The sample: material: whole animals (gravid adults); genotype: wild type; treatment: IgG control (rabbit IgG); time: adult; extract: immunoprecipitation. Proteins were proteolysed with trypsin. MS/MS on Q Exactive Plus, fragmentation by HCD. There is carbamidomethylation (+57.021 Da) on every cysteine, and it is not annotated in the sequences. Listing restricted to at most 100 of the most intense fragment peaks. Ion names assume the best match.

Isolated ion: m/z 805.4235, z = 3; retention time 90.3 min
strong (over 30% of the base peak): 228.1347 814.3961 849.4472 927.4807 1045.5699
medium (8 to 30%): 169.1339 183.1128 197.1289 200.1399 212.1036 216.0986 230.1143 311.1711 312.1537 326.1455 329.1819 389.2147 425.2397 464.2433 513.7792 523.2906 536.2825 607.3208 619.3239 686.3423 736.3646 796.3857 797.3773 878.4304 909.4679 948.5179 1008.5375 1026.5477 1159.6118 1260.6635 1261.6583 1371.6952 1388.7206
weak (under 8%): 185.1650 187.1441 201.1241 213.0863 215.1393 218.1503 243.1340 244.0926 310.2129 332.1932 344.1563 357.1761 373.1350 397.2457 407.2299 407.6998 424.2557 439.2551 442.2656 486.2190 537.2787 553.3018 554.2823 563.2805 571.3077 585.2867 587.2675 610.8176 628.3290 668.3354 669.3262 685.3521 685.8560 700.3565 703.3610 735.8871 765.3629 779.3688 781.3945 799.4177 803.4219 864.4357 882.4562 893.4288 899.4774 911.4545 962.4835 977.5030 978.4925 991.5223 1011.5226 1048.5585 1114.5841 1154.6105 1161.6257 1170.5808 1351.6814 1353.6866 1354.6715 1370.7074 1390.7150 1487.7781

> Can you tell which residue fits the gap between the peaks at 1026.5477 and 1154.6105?
A gap of 128.0628 fits glutamine (Q), residue mass 128.0586.

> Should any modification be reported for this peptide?
None.

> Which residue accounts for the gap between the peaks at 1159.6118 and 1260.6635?
It works out to 101.0517, which fits threonine (T) (residue mass 101.0477).

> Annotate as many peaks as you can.
y(2)+ +AK 218.1503, y(3)+ +N 332.1932, y(4)+ +G 389.2147, y(5)+ +F 536.2825, y(6)+ +A 607.3208, y(7)+ +E 736.3646, y(8)+ +L 849.4472, y(9)+ +V 948.5179, y(10)+ +P 1045.5699, y(10)++ 523.2906, y(11)+ +N 1159.6118, y(12)+ +T 1260.6635, y(13)+ +Q 1388.7206, y(14)+ +V 1487.7781, b(2)+ +QV 228.1347, b(3)+ +T 329.1819, b(4)+ +L 442.2656, b(5)+ +E 571.3077, b(6)+ +D 686.3423, b(7)+ +Q 814.3961, b(8)+ +I 927.4807, b(9)+ +V 1026.5477, b(10)+ +Q 1154.6105, y(2)-NH3+ 201.1241, y(13)-H2O+ 1370.7074, y(13)-NH3+ 1371.6952, y(13)-H2O++ 685.8560, y(14)-NH3++ 735.8871, y(18)-NH3++ 978.4925, b(3)-H2O+ 311.1711, b(3)-NH3+ 312.1537, b(4)-H2O+ 424.2557, b(4)-NH3+ 425.2397, b(5)-H2O+ 553.3018, b(5)-NH3+ 554.2823, b(7)-H2O+ 796.3857, b(8)-H2O+ 909.4679, b(9)-H2O+ 1008.5375, b(12)-H2O+ 1351.6814, a(2)+ 200.1399, parent-H2O+++ 799.4177, internal PV-CO 169.1339, internal TL-CO 187.1441, internal PV 197.1289, internal NP 212.1036, internal TL 215.1393, internal TN 216.0986, internal QT 230.1143, internal LE 243.1340, internal DQ 244.0926, internal PVL 310.2129, internal QTN-H2O 326.1455, internal QTN 344.1563, internal DQI 357.1761, internal EDQ 373.1350, internal PVLE 439.2551, internal LEDQ 486.2190, y(12)+ iso1 1261.6583

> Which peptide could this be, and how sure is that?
{"QVTLEDQIVQTNPVLEAFGNAK": "99%"}

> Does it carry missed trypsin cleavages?
None present.

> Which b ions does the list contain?
b2, b3, b4, b5, b6, b7, b8, b9 and b10.

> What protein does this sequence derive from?
Unc-54 (WBGene00117763, A0A2A6B7G8, Pristionchus pacificus), residues 215 to 236.

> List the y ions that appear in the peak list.
y2, y3, y4, y5, y6, y7, y8, y9, y10, y11, y12, y13 and y14.